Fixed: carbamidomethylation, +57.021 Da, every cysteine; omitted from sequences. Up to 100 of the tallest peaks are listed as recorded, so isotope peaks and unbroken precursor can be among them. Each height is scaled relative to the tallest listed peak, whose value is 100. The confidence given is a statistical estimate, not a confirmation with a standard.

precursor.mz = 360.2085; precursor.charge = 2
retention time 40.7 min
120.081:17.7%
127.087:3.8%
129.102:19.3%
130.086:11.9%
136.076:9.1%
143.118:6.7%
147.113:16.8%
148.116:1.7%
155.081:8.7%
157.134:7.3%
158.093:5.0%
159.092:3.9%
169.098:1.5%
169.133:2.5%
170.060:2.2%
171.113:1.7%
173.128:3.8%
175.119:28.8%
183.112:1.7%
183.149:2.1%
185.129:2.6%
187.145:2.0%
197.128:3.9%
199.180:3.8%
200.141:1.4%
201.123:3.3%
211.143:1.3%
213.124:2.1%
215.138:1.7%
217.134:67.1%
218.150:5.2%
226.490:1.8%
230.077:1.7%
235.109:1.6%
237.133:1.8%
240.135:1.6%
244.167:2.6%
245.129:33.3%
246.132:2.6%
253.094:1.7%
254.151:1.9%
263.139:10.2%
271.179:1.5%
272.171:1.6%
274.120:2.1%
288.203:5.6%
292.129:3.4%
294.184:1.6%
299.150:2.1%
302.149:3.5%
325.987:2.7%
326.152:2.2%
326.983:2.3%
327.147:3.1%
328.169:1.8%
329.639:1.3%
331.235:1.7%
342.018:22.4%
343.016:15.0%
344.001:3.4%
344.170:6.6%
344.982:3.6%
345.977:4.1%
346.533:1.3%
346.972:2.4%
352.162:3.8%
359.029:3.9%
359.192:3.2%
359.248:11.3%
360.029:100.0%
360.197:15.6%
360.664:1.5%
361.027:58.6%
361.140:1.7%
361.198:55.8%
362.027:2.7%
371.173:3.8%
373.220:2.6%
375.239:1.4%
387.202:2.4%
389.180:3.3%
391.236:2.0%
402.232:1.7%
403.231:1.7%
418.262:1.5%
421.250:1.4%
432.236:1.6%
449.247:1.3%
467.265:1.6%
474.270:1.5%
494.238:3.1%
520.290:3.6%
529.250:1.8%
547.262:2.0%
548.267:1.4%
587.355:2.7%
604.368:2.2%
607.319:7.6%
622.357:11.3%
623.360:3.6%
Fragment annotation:
147.113  y1 +K
218.150  y2 +A
331.235  y3 +I
418.262  y4 +S
622.357  y6 +GF
155.081  b2 +PG
302.149  b3 +F
389.180  b4 +S
129.102  y1-H2O
130.086  y1-NH3
200.141  y2-H2O
201.123  y2-NH3
371.173  b4-H2O
127.087  a2
120.081  imm(F)
148.116  y1 13C
623.360  y6 13C
Suggested sequence: PGFSIAK
Confidence: confident
PTMs: none
Formula: C34H54N8O9
Explained intensity: 16%
Cleavages seen: 6 of 6
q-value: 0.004
Order not fixed by the main ion series: none

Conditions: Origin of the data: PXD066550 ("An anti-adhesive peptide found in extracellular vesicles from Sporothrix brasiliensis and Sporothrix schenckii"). Taxon: Sporothrix sp. Protein digestion was performed with trypsin. The instrument in this experiment was Orbitrap Exploris 480; ions were fragmented by HCD.